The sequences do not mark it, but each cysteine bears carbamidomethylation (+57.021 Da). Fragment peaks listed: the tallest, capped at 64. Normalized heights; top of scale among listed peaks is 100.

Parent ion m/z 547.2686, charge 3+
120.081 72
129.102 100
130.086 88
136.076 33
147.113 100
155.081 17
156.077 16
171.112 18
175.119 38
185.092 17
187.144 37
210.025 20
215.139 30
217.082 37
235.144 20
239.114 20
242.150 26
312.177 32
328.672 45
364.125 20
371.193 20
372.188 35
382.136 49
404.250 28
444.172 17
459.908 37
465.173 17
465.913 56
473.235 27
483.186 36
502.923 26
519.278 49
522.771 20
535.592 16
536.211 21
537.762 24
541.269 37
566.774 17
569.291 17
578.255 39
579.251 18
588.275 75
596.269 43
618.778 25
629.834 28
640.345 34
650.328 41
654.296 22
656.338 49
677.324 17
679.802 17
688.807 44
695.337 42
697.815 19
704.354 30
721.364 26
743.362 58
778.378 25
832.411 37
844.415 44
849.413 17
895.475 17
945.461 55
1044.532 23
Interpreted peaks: 147.11 y1, 129.10 y1-H2O, 130.09 y1-NH3, 743.36 y7, 465.91 y13+++, 945.46 y9, 382.14 b3, 519.28 y5, 656.34 y6, 328.67 y6++, 844.42 y8, 688.81 b13-H2O++, 596.27 b5, 695.34 b6, 578.26 b5-H2O, 187.14 int TL-CO, 541.27 precursor-H2O+++, 217.08 a2, 483.19 b4, 372.19 y7++, 215.14 int TL, 629.83 y12++, 404.25 y4, 473.24 y9++, 778.38 b7-H2O, 618.78 b11++, 1044.53 y10, 654.30 b12++, 364.13 b3-H2O, 522.77 y10++, 239.11 int HT, 697.82 b13++, 465.17 b4-H2O, 677.32 b6-H2O
Peptide call: DEHTLVTTSHDASVK
Match confidence: 99%
Competing matches: -
PTMs: none | Matched intensity: 63% | Bonds covered: 13 of 14 | Taxon: Homo sapiens | Observed mass: 1638.784 Da | Order not shown by the fragments: D1-E2

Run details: Species: Homo sapiens. Fragmentation: HCD.